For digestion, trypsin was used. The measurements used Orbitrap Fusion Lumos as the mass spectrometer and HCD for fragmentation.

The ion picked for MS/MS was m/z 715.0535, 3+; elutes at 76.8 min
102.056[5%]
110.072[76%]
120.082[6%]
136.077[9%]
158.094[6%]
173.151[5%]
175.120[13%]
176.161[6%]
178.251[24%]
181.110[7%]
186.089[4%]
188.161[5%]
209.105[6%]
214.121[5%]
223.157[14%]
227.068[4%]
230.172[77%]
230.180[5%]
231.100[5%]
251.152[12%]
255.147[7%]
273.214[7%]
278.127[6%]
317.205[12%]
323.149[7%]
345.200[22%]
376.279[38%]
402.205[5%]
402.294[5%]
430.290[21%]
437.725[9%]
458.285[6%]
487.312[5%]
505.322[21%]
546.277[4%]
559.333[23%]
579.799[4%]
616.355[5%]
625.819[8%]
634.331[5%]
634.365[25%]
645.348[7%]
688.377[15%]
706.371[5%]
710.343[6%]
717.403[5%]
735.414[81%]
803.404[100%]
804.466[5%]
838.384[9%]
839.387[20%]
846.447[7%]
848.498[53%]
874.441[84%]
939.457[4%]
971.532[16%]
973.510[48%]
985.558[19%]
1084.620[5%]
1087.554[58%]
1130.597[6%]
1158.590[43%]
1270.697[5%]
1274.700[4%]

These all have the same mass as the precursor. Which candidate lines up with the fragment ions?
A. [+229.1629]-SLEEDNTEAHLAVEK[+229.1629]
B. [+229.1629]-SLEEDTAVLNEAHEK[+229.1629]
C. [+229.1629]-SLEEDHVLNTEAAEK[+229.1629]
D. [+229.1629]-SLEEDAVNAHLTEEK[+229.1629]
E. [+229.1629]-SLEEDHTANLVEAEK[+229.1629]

D fits best.

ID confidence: 99%
Annotation: immonium E = 102.056; immonium H = 110.072; int. NA-CO = 158.094; int. AH-CO = 181.110; int. NA = 186.089; int. AH = 209.105; int. VN = 214.121; int. HL-CO = 223.157; tag ion = 230.172; int. TE = 231.100; int. HL = 251.152; b1 = 317.205; int. NAH = 323.149; y1 = 376.279; a2 = 402.294; b2 = 430.290; y2-H2O = 487.312; y2 = 505.322; b3 = 559.333; y3-H2O = 616.355; y3 = 634.365; b4 = 688.377; y4-H2O = 717.403; y4 = 735.414; b5 = 803.404; a6 = 846.447; y5 = 848.498; b6 = 874.441; b7 = 973.510; y6 = 985.558; b8 = 1087.554; a9 = 1130.597; b9 = 1158.590